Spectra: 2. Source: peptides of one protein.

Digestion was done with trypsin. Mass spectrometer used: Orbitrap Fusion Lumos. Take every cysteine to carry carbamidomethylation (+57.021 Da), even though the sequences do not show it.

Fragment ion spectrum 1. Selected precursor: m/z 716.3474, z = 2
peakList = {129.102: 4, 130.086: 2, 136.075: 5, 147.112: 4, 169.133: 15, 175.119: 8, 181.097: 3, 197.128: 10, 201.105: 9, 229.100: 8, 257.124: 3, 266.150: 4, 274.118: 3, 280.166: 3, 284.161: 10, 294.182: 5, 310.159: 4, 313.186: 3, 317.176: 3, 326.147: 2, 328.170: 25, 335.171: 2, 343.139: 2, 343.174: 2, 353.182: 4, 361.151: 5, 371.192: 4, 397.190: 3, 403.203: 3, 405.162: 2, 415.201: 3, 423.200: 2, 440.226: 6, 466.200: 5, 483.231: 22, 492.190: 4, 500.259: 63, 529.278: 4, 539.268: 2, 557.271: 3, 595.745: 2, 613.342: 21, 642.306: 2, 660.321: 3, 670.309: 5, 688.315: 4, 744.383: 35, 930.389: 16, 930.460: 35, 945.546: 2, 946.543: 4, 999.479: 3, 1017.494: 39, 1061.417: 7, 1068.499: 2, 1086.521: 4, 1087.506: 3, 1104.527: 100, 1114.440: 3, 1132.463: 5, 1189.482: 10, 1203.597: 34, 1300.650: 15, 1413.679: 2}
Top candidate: MPVSSWMIPGGNR
Confidence in the match: confident, 99%
Annotated peaks:
- 169.133: internal PV-CO
- 175.119: y1
- 197.128: internal PV
- 201.105: a2
- 229.100: b2
- 266.150: internal PVS-H2O
- 274.118: internal SW
- 284.161: internal PVS
- 310.159: b3-H2O
- 326.147: internal PGGN
- 328.170: b3
- 343.139: internal SSW-H2O
- 361.151: internal SSW
- 371.192: internal PVSS
- 397.190: b4-H2O
- 403.203: y4
- 405.162: internal SWM
- 415.201: b4
- 483.231: y5-NH3
- 492.190: internal SSWM
- 500.259: y5
- 557.271: internal PVSSW
- 613.342: y6
- 660.321: a6
- 670.309: b6-H2O
- 688.315: b6
- 744.383: y7
- 930.460: y8
- 999.479: y9-H2O
- 1017.494: y9
- 1068.499: b10-H2O
- 1086.521: b10
- 1087.506: y10-NH3
- 1104.527: y10
- 1203.597: y11
- 1300.650: y12

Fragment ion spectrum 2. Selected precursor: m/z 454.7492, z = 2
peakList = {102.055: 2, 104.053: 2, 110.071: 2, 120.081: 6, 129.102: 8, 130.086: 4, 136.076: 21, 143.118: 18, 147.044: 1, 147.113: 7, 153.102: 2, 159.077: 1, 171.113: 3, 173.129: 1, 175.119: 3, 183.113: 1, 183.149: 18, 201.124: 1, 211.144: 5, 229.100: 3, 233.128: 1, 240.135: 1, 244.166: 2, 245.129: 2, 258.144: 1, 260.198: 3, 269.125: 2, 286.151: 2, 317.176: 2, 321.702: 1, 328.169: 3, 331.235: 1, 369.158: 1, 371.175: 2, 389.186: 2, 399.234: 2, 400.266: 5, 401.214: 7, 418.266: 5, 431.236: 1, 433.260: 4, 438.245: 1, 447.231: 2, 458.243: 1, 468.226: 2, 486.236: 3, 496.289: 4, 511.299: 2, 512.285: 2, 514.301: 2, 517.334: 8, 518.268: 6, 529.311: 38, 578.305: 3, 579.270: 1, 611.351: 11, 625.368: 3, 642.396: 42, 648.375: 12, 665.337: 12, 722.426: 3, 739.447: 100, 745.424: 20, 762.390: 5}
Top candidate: YPMVSAIK
Confidence in the match: confident, 99%
Annotated peaks:
- 104.053: immonium M
- 129.102: y1-H2O
- 130.086: y1-NH3
- 136.076: immonium Y
- 147.113: y1
- 201.124: y4-NH3++
- 233.128: a2
- 240.135: internal VSA-H2O
- 258.144: internal VSA
- 260.198: y2
- 328.169: internal PMV
- 331.235: y3
- 389.186: internal MVSA
- 418.266: y4
- 486.236: internal PMVSA
- 517.334: y5
- 648.375: y6
- 745.424: y7
- 762.390: b7

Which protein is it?
Uncharacterized protein (g.22826, A0A1B6GFY3, Cuerna arida).

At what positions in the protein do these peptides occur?
MPVSSWMIPGGNR (9-21), YPMVSAIK (33-40).

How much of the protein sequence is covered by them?
4% of the protein: 21 of 485 residues.